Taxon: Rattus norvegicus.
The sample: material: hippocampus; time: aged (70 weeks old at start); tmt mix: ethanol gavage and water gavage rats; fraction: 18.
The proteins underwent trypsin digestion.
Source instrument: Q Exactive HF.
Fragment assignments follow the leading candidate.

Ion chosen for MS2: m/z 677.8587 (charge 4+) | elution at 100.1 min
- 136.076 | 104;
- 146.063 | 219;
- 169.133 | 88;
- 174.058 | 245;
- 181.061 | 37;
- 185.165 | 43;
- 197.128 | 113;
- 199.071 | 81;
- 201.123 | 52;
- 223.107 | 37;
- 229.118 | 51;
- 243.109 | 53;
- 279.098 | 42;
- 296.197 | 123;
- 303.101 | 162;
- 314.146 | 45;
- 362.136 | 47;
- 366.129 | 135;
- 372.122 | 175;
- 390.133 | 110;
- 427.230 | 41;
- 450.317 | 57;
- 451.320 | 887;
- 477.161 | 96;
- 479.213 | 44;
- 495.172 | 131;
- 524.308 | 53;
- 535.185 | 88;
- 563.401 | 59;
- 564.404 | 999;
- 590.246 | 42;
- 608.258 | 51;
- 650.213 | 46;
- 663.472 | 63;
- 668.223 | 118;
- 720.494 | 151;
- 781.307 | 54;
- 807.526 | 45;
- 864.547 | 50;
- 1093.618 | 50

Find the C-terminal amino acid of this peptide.
Lysine, symbol K.

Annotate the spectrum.
imm(Y) (136.076), a(1)+ (146.063), int. PV-CO (169.133), b(1)+ (174.058), int. PV (197.128), int. DI-CO (201.123), int. DI (229.118), int. NQ (243.109), int. YD (279.098), int. PVV (296.197), b(2)+ (303.101), int. ANQ (314.146), a(3)+ (362.136), int. SYD (366.129), b(3)-H2O+ (372.122), b(3)+ (390.133), int. IANQ (427.230), y(1)+ (451.320), int. SYDI (479.213), int. ESYD (495.172), int. PVVID (524.308), b(4)-H2O+ (535.185), y(2)+ (564.404), b(5)-H2O+ (650.213), y(3)+ (663.472), b(5)+ (668.223), y(4)+ (720.494), b(6)+ (781.307), y(5)+ (807.526), y(6)+ (864.547), y(8)+ (1093.618)

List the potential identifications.
[Acetyl]-MESYDIIANQPVVIDNGSGVIK[TMTpro]
Assignment confidence: 0.99

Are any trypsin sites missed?
The peptide contains none.

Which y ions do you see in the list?
y1, y2, y3, y4, y5, y6 and y8.